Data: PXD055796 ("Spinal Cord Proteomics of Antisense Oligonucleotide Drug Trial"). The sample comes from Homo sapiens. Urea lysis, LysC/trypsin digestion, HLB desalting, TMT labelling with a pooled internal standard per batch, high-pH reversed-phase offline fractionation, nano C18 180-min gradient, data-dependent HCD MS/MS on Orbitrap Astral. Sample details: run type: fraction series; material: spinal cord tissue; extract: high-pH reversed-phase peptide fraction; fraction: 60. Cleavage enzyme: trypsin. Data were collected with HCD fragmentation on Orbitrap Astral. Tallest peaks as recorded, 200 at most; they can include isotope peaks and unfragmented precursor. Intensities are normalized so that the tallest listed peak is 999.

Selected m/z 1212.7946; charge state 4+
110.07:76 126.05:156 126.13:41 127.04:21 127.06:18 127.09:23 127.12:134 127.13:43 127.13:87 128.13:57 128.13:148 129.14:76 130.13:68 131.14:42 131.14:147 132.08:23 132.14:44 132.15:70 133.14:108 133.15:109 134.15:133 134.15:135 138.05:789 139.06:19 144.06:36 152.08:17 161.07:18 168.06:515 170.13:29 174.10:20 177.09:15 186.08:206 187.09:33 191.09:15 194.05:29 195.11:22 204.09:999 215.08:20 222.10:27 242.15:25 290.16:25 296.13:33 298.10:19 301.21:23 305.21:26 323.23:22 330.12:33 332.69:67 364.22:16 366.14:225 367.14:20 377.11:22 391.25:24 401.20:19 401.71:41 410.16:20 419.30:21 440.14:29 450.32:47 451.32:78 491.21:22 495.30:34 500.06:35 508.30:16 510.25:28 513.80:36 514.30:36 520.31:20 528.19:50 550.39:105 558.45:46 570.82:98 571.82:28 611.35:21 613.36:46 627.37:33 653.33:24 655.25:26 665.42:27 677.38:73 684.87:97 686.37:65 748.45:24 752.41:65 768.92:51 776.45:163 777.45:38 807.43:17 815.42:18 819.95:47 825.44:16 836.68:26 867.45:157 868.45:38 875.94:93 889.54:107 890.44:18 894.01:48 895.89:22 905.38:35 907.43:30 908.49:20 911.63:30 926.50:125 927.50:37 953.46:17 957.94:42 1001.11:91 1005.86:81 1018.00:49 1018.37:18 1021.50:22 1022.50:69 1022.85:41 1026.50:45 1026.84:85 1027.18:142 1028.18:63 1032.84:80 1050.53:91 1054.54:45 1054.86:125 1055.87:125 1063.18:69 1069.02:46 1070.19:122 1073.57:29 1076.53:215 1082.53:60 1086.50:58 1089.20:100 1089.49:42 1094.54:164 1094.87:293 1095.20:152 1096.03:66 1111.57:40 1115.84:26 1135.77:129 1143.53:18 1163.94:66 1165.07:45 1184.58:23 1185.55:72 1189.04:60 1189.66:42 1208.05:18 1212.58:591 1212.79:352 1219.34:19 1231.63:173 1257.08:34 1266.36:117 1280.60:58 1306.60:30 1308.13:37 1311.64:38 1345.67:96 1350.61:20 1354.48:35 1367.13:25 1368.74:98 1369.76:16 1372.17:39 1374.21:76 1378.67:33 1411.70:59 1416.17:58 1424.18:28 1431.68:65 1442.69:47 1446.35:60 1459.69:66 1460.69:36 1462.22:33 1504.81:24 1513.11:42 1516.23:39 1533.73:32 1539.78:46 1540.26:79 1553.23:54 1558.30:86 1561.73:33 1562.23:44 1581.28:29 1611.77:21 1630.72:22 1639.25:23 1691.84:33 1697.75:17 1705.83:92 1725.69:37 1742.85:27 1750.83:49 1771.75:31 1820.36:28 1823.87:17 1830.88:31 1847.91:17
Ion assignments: 451.32 = y1 +K(tmtpro), 550.39 = y2 +V, 926.50 = y5 +TC(cam)D, 1231.63 = y8 +GTF, 1345.67 = y9 +N, 677.38 = b4, 776.45 = b5 +V, 889.54 = b6 +I, 513.80 = b7++ +H, 570.82 = b8++ +N, 1368.74 = b10 +LD, 684.87 = b10++, 867.45 = b13++ +YSD, 807.43 = y4-H2O, 1442.69 = y10-H2O, 1086.50 = y16-H2O++, 1830.88 = b14-NH3, 748.45 = a5, 138.05 = oxonium HexNAc fragment, 144.06 = oxonium HexNAc fragment, 168.06 = oxonium HexNAc-2H2O, 186.08 = oxonium HexNAc-H2O, 204.09 = oxonium HexNAc, 366.14 = oxonium HexHexNAc, 528.19 = oxonium Hex2HexNAc, 1094.54 = Y1+++, 1539.78 = Y0++, 377.11 = TC(cam)D internal, 110.07 = Imm-H, 305.21 = intact tag, 126.13 = reporter ion, 127.12 = reporter ion, 127.13 = reporter ion, 127.13 = reporter ion, 128.13 = reporter ion, 128.13 = reporter ion, 129.14 = reporter ion, 130.13 = reporter ion, 131.14 = reporter ion, 131.14 = reporter ion, 132.14 = reporter ion, 132.15 = reporter ion, 133.14 = reporter ion, 133.15 = reporter ion, 134.15 = reporter ion, 134.15 = reporter ion, 139.06 = oxonium HexNAc fragment isotope, 367.14 = oxonium HexHexNAc isotope, 514.30 = b7++ isotope, 777.45 = b5 isotope, 927.50 = y5 isotope, 1094.87 = Y1+++ isotope, 1095.20 = Y1+++ 2nd isotope
ID: (tmtpro)-DGSIVIHNLDYSDNGTFTC(cam)DVK(tmtpro), glycosylated (about 1769 Da of glycan, composition uncertain), taking the precursor as the M+1 isotope peak
Posterior probability: 0.90